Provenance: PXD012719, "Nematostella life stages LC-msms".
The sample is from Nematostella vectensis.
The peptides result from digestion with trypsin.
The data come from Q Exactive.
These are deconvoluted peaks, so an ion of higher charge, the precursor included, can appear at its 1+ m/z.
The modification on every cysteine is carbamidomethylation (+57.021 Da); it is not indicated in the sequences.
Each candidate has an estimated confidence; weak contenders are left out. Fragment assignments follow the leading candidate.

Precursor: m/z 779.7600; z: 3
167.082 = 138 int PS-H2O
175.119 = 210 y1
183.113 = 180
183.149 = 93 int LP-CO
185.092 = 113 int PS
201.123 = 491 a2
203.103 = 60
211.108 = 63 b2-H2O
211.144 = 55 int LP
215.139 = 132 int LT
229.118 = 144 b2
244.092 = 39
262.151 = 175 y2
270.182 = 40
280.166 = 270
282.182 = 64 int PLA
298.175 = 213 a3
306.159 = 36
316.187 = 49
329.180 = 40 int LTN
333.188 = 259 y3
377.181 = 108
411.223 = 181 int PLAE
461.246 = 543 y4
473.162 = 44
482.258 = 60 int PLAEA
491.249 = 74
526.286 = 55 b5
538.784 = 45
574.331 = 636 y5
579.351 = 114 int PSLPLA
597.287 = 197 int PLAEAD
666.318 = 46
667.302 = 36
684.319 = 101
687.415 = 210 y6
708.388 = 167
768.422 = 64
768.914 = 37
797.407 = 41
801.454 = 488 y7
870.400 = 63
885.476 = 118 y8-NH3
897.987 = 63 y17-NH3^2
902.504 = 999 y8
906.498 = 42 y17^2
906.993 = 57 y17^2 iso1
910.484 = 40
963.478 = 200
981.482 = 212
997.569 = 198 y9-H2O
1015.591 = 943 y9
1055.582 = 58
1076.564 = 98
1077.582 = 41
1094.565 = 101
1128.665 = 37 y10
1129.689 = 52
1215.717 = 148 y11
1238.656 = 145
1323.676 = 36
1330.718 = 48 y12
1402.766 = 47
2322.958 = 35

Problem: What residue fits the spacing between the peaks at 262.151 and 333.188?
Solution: The residue mass of alanine (A) is 71.037, which matches the gap of 71.037.

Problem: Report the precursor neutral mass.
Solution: 2336.258 Da, from (m/z − 1.00728) × 3.

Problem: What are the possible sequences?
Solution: EVPSLPLAEADSILTNLLQASR 99%

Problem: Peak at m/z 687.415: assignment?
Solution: m/z 687.415 is due to y6, that is, the last 6 residues (LLQASR), charge 1+.

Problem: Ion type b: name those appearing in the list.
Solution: b2 and b5.

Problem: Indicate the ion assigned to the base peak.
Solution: m/z 902.504 is due to y8, that is, the last 8 residues (TNLLQASR), charge 1+.

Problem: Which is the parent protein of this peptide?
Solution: AAA+ ATPase domain-containing protein (NEMVEDRAFT_v1g87696, A7RNA9), residues 459 to 480.